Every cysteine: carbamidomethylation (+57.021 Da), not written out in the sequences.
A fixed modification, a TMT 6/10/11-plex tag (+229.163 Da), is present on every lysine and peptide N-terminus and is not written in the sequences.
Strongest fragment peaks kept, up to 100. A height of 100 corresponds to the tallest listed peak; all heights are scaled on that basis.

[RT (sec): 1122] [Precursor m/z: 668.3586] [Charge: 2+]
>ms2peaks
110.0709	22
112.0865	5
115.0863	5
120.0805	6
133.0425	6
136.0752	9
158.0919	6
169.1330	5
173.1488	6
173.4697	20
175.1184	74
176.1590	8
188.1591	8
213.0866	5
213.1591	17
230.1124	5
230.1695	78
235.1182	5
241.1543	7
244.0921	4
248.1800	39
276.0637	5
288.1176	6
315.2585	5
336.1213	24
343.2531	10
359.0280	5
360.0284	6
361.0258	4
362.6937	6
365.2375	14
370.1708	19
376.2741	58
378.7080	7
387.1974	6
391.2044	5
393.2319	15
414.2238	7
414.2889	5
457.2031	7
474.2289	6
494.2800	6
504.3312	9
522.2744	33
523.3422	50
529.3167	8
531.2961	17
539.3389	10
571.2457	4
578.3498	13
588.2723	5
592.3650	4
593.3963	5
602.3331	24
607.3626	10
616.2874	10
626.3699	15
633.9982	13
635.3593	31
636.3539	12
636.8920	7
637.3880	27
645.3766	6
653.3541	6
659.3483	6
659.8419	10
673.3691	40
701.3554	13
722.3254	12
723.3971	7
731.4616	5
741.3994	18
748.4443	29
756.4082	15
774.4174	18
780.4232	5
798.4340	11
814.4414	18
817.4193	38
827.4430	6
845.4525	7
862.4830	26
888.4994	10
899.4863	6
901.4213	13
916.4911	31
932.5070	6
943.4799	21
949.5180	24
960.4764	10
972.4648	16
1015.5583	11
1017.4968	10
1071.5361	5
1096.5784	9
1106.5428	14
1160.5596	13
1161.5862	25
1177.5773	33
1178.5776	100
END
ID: YEILNSPDR, probability 99%
PTMs: only the fixed ones | Formula: C56[13C]4H95N14[15N]O19 | Calculated mass: 1334.7033 Da | Intensity explained: 33% | Backbone bonds with an ion: 7 of 8 | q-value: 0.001 | Source protein: 14-3-3 domain-containing protein (CTHT_0054160, G0SBN0) | Location: 183-191 | Organism: Chaetomium thermophilum | Measured neutral mass: 1334.703 Da | Order not fixed by the main ion series: P7-D8
Matched peaks: 230.1695 is intact tag, 175.1184 is y1, 522.2744 is b2, 635.3593 is b3, 748.4443 is b4, 862.4830 is b5, 1161.5862 is b8, 949.5180 is b6, 943.4799 is y8, 370.1708 is y3-NH3, 814.4414 is y7, 393.2319 is b1, 365.2375 is a1, 701.3554 is y6, 659.8419 is p-NH3²⁺, 607.3626 is a3, 136.0752 is Imm-Y, 845.4525 is b5-NH3, 457.2031 is y4-NH3, 387.1974 is y3, 474.2289 is y4, 494.2800 is a2, 158.0919 is y1-NH3, 659.3483 is p-H2O²⁺, 112.0865 is Imm-R-NH3, 588.2723 is y5, 571.2457 is y5-NH3

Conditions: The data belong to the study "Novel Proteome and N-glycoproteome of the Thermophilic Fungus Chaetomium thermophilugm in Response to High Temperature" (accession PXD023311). The sample under study is from Thermochaetoides thermophila. Experimental condition: strain: CGMCC 3.17990; material: mycelium; medium: CCM medium; time: 3 days growth; temperature: 30, 50 and 55 °C mixed in one TMT set; fraction: 14. Protease used: trypsin. The mass spectrometer used was Q Exactive Plus, with HCD as the fragmentation method.